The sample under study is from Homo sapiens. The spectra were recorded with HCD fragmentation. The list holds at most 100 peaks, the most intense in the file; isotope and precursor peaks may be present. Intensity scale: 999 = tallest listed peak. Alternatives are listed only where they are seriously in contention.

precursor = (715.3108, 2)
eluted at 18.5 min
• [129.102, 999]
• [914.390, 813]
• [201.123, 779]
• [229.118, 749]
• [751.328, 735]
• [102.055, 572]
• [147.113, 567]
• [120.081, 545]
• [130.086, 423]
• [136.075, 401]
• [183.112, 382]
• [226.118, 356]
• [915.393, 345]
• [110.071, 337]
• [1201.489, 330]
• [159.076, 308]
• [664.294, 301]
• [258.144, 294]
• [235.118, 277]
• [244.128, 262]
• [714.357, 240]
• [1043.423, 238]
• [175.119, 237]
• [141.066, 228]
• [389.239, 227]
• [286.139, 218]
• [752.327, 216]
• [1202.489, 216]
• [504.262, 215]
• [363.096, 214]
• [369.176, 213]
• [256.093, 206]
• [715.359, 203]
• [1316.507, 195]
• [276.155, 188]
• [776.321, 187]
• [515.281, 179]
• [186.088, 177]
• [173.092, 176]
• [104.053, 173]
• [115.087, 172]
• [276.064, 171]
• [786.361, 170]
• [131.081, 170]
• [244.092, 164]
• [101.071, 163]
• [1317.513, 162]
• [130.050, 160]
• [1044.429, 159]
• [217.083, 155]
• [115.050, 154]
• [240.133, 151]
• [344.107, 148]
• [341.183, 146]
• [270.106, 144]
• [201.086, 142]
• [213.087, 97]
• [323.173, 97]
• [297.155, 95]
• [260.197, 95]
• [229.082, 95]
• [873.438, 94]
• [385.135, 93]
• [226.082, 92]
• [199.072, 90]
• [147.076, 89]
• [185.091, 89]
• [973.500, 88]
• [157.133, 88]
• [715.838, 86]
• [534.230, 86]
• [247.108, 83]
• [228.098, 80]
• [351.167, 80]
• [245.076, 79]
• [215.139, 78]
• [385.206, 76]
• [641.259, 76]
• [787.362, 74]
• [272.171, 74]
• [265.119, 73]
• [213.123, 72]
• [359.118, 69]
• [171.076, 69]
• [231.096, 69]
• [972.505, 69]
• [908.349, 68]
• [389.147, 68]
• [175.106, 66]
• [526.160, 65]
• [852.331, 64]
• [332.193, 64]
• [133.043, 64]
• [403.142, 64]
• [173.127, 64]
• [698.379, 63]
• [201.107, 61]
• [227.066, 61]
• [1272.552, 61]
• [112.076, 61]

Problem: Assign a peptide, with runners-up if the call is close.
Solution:
* LDGTEYSC[+57.0215]DLEK (confident)

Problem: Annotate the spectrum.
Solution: 102.055 = imm(E), 129.102 = y1-H2O, 130.086 = y1-NH3, 133.043 = imm(C(cam)), 136.075 = imm(Y), 147.113 = y1, 201.123 = a2, 229.118 = b2, 258.144 = a3, 276.155 = y2, 286.139 = b3, 363.096 = internal SC[+57.0215]D, 369.176 = b4-H2O, 389.147 = internal C[+57.0215]DL, 389.239 = y3, 403.142 = internal DGTE, 504.262 = y4, 526.160 = internal YSC[+57.0215]D, 664.294 = y5, 751.328 = y6, 752.327 = y6 iso1, 908.349 = b8-H2O, 914.390 = y7, 915.393 = y7 iso1, 1043.423 = y8, 1044.429 = y8 iso1, 1201.489 = y10, 1202.489 = y10 iso1

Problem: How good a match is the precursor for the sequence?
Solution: The m/z calculates to 715.3112, so the error is -0.6 ppm.